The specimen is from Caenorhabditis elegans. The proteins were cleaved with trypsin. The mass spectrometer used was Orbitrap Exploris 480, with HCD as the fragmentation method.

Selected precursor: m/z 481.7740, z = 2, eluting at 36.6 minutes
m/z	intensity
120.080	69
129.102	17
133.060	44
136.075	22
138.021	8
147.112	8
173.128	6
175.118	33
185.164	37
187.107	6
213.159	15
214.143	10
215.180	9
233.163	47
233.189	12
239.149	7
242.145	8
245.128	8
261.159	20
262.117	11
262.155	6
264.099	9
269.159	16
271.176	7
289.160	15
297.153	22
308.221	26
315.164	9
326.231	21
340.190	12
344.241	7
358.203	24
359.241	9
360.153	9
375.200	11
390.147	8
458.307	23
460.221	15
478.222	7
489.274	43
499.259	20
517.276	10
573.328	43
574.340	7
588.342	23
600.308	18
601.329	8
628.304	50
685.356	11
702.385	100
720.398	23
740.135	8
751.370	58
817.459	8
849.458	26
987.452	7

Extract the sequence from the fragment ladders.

The uncharged mass of the precursor at m/z 481.7740 (2+) is 961.533 Da.

y-ion series, C-terminus onward, starting at 19.018 (water plus a proton):
y1 175.118: +156.100 = R
y2 289.160: +114.042 = N
y4 489.274: +200.114 = a gap, perhaps L/I + S, or T + V
y5 588.342: +99.068 = V
y6 702.385: +114.043 = N
y7 849.458: +147.073 = F
Subtract the last y ion from the whole peptide (MH+): 113.08 = L/I

b series | from N-terminus | start H+ (1.007):
b2 261.159: +260.152 = a gap, perhaps F + L/I
b3 375.200: +114.041 = N

So far the sequence reads LFNV<200.114>NR, with masses in place of the unread parts. Read L as L or I.

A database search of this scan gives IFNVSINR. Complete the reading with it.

Gap 200.114 -> SI (200.116)
The whole peptide comes to 961.535 Da, against 961.533 measured.

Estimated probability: 99%
Marked peaks:
* 175.118 = y1+ +R
* 289.160 = y2+ +N
* 489.274 = y4+ +SI
* 588.342 = y5+ +V
* 702.385 = y6+ +N
* 849.458 = y7+ +F
* 261.159 = b2+ +IF
* 375.200 = b3+ +N
* 685.356 = y6-NH3+
* 233.163 = a2+
* 297.153 = internal SIN-H2O
* 315.164 = internal SIN
* 120.080 = immonium F